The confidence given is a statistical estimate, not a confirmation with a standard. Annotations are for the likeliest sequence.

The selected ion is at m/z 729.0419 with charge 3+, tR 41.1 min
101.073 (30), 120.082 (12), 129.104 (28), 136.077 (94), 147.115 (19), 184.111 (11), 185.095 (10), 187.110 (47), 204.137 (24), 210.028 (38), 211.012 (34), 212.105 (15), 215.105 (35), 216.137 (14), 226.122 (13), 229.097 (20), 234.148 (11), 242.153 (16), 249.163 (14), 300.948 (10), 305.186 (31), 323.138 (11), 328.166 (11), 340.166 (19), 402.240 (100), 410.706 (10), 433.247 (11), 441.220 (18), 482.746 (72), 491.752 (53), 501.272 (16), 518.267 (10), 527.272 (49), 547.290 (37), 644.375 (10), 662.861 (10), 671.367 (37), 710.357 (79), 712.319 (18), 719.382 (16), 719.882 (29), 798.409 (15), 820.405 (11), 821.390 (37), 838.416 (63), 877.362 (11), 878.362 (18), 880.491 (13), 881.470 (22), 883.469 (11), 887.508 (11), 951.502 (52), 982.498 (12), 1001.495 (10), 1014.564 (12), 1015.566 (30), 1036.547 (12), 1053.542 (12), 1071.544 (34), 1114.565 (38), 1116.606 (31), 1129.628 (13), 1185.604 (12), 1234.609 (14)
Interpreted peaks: Imm-Q 101.073, y1-H2O 129.104, Imm-Y 136.077, y1 147.115, a2 187.110, y2 204.137, b2 215.105, internal-SK 216.137, internal-LQ 242.153, y3 305.186, y7-H2O 2+ 410.706, y4 433.247, b10-H2O 2+ 491.752, b5 501.272, b11-H2O 2+ 527.272, y5 547.290, y6 710.357, b8 798.409, y7-H2O 820.405, y7-NH3 821.390, y7 838.416, y8 951.502, b10-H2O 982.498, b11-H2O 1053.542, b11 1071.544, y9 1114.565, y10 1185.604, b12 1234.609
Proposed peptide: DVSKAPEATTAYLQYNQTGK (0.99)
Mods: none
Formula: C95H149N25O34
Monoisotopic mass: 2184.0699 Da
Precursor error: +15.5 ppm
Intensity explained: 54%
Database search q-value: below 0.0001
Observed mass: 2184.104 Da
Order not shown by the fragments: D1-V2, S3-A5, P6-A8

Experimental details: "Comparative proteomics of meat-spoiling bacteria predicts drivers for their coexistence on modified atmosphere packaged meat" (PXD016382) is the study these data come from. Sample details: material: bacterial cells; medium: meat simulation medium; time: exponential growth phase. Digestion enzyme: trypsin. Spectra from Q Exactive HF-X, fragmentation method HCD.